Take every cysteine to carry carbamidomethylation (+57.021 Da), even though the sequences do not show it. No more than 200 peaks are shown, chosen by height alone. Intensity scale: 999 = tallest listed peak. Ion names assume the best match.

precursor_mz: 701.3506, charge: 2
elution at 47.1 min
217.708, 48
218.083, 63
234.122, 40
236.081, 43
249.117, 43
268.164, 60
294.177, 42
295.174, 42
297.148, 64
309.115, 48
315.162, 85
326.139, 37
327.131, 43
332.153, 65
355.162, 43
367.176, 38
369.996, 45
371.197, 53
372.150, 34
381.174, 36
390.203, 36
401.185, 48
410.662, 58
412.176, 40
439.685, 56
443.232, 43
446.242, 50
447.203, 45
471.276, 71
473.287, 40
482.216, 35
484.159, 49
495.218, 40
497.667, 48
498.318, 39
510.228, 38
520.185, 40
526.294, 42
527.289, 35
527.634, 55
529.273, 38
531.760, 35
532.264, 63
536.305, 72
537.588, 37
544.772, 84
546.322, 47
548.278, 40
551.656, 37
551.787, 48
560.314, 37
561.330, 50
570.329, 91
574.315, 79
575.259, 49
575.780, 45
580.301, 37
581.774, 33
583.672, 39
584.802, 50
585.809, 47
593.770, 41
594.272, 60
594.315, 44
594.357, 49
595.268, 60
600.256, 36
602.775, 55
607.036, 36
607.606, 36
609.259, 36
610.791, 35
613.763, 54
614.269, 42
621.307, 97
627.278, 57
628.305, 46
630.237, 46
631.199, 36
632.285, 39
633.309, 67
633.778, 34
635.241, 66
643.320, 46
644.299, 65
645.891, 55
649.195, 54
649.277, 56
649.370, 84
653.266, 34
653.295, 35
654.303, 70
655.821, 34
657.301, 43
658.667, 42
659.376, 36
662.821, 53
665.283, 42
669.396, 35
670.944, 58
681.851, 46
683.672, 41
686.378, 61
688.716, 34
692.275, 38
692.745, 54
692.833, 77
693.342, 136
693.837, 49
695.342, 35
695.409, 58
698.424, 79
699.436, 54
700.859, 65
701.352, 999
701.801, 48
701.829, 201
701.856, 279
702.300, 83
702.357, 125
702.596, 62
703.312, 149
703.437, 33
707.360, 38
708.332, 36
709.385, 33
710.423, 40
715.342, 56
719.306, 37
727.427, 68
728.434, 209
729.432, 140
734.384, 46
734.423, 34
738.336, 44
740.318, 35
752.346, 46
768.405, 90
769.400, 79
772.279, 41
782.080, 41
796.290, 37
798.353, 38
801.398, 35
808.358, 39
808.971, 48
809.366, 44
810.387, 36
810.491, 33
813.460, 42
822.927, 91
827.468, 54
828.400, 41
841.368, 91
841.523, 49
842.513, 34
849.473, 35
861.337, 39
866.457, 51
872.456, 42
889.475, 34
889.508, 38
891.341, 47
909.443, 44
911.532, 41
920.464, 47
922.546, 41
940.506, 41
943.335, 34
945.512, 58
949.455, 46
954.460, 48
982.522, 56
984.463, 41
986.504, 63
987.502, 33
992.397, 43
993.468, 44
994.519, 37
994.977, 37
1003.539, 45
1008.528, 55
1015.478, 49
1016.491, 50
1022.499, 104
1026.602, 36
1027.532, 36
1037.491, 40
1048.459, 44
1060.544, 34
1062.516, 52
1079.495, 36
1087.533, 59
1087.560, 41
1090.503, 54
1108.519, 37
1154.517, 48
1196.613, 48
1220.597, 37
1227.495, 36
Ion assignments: no ion series assigned
Putative peptide: unassigned
Neutral mass: 1400.687 Da

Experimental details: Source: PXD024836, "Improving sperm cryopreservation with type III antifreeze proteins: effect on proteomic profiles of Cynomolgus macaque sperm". Experimental condition: organism: Macaca fascicularis; material: sperm. The enzyme used for digestion was trypsin. Measured on timsTOF Pro.